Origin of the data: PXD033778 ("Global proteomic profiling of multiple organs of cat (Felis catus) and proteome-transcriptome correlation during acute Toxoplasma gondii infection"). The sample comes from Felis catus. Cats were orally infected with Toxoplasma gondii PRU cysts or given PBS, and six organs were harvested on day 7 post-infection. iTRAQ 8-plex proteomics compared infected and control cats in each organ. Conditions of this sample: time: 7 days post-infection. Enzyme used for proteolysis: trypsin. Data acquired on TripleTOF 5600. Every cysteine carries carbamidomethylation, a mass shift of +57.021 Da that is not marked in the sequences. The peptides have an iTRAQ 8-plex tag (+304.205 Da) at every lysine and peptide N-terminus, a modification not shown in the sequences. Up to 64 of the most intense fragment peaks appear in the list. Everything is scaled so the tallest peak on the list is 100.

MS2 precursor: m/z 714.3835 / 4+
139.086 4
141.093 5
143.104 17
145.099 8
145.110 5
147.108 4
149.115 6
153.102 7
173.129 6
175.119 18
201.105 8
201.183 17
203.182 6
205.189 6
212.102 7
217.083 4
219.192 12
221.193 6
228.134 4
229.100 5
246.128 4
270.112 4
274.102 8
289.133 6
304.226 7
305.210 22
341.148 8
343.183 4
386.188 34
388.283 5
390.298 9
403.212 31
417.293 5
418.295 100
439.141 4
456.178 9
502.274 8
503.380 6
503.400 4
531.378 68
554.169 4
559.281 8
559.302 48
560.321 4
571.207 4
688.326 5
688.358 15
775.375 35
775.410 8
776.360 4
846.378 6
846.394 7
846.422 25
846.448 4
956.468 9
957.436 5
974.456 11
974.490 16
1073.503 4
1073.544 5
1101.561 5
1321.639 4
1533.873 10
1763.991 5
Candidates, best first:
- ILPNEDDKFTVQASEGVPMR (prob. 0.99)
Elemental formula: C111[13C]14H204N32[15N]2O39S
Calculated mass: 2853.5156 Da
Mass error: -3.7 ppm
Explained intensity: 69%
Bond coverage: 13 of 19
Order not fixed by the main ion series: P3-D7, F9-T10, P18-M19
Assigned peaks: y1 at 175.119, y3 at 403.212, y4 at 502.274, y5 at 559.302, y6 at 688.358, y7 at 775.375, y8 at 846.422, y9 at 974.456, y10 at 1073.544, y12 at 1321.639, b1 at 418.295, b2 at 531.378, b7 at 1101.561, b8 at 1533.873, y2-17 at 289.133, y3-17 at 386.188, y9-18 at 956.468, y9-17 at 957.436, b10-18 at 1763.991, a1 at 390.298, a2 at 503.380, PM-28 internal at 201.105, PN internal at 212.102, SE internal at 217.083, VQ internal at 228.134, PM internal at 229.100, SEG internal at 274.102, PNE internal at 341.148, whole tag at 305.210